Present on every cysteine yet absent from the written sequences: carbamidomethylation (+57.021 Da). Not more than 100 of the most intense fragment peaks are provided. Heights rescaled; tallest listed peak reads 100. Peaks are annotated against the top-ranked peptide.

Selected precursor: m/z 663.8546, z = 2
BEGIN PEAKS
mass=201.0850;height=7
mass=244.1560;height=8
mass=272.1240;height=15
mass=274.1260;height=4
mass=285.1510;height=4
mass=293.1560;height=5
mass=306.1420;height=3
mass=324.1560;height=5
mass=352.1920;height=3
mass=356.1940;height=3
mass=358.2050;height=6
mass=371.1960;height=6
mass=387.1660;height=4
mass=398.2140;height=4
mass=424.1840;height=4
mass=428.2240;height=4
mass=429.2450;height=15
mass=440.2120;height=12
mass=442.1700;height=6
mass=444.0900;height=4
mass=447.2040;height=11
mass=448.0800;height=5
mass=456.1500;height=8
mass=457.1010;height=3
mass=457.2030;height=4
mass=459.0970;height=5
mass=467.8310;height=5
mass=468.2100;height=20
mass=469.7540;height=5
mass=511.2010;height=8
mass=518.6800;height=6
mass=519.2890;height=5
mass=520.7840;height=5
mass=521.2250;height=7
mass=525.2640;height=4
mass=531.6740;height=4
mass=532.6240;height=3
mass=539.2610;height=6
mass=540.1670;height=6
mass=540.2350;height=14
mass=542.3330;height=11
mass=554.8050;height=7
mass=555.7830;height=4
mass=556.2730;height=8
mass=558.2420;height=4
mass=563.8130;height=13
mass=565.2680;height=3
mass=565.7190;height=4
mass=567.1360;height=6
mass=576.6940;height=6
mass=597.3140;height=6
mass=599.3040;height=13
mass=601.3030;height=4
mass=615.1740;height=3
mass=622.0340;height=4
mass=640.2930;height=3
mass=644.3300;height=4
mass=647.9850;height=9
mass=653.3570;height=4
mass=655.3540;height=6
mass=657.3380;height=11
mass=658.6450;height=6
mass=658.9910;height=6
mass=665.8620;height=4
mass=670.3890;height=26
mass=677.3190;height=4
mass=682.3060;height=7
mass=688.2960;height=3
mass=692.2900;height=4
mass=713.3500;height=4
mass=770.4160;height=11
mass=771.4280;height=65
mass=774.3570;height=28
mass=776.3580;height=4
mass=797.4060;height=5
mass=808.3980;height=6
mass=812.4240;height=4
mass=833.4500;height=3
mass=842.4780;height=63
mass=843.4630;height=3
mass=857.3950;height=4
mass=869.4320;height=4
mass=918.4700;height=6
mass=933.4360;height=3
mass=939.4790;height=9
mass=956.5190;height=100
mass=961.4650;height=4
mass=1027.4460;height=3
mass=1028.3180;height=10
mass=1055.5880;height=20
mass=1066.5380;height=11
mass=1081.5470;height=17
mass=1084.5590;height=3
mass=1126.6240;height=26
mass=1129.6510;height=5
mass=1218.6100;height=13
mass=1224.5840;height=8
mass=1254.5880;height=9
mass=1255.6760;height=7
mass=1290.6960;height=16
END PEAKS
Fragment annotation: 358.2050: y3, 429.2450: y4, 542.3330: y5, 670.3890: y6, 771.4280: y7, 842.4780: y8, 956.5190: y9, 1055.5880: y10, 1126.6240: y11, 563.8130: y11++, 1255.6760: y12, 201.0850: b2, 272.1240: b3, 371.1960: b4, 556.2730: b6, 653.3570: y6-NH3, 939.4790: y9-NH3, 469.7540: y9-H2O++, 519.2890: y10-H2O++, 554.8050: y11-H2O++, 468.2100: b5-NH3, 640.2930: b7-NH3, 655.3540: precursor-NH3++, 356.1940: AVNA internal
Peptide: AEAVNATQIANPK
Confidence: confident, 99%
Alternatives: nothing close
Share of listed intensity explained: 49%
Bonds covered: 10 of 12
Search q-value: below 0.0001
Source protein: Phosphatidylglycerol--prolipoprotein diacylglyceryl transferase (lgt, A0A1M7C0U2)
Observed mass: 1325.695 Da
Stretches of unproven order: N11-K13

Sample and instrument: In terms of species, the sample is from Flavobacterium johnsoniae. Protein cleavage by trypsin. For these measurements the instrument was timsTOF Pro.